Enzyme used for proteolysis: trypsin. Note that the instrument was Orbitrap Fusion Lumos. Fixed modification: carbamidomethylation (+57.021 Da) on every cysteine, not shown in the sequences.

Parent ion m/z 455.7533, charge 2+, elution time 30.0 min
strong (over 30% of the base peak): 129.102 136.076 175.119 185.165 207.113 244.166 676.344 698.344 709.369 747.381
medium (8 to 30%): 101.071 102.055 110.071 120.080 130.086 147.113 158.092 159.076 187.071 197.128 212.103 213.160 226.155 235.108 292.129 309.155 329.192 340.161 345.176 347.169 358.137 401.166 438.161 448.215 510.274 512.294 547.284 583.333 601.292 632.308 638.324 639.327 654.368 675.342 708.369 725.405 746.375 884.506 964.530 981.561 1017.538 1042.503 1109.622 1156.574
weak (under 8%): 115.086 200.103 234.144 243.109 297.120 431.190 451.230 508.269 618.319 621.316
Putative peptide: LVPNQDPK (prob. 98%)
Monoisotopic mass: 909.4920 Da
Matched intensity: 27%
Measured neutral mass: 909.492 Da
Peak annotations: 244.166 (y2), 698.344 (y6), 185.165 (a2), 129.102 (y1-H2O), 147.113 (y1), 358.137 (internal NQD), 226.155 (y2-H2O), 340.161 (internal PNQ), 746.375 (b7-H2O), 213.160 (b2), 601.292 (y5), 130.086 (y1-NH3), 101.071 (Imm-Q)